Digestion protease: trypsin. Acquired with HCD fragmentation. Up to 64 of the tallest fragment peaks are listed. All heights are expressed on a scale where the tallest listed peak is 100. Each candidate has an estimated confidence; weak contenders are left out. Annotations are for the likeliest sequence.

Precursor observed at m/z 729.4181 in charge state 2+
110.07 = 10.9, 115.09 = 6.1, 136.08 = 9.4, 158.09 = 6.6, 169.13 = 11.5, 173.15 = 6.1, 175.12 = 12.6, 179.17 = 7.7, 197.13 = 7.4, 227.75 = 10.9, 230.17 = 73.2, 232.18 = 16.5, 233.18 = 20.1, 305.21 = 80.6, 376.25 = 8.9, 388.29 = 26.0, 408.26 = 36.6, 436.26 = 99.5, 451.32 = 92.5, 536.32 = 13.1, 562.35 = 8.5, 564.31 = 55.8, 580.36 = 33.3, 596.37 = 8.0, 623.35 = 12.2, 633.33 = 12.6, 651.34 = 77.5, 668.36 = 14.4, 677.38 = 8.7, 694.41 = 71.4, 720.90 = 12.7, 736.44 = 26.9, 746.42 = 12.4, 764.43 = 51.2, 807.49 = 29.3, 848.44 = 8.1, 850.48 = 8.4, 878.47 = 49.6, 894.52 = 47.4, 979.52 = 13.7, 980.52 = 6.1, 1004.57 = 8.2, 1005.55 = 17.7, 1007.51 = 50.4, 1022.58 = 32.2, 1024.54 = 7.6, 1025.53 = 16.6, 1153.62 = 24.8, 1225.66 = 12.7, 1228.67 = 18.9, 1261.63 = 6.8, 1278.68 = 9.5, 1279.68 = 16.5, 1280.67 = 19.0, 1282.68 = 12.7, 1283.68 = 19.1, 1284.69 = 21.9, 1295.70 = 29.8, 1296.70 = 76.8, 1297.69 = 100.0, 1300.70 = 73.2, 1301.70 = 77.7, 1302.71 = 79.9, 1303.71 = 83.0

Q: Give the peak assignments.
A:
- tag ion, 305.21
- a(1), 408.26
- b(1), 436.26
- y(1), 451.32
- a(2), 536.32
- y(2)-H2O, 562.35
- b(2), 564.31
- y(2), 580.36
- a(3), 623.35
- b(3)-H2O, 633.33
- b(3), 651.34
- y(3)-NH3, 677.38
- y(3), 694.41
- p-NH3++, 720.90
- a(4), 736.44
- b(4)-H2O, 746.42
- b(4), 764.43
- y(4), 807.49
- a(5), 850.48
- b(5), 878.47
- y(5), 894.52
- a(6), 979.52
- y(6)-H2O, 1004.57
- y(6)-NH3, 1005.55
- b(6), 1007.51
- y(6), 1022.58

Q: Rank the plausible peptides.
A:
  [TMTpro]-MQSLNEK[TMTpro] (confidence 99%)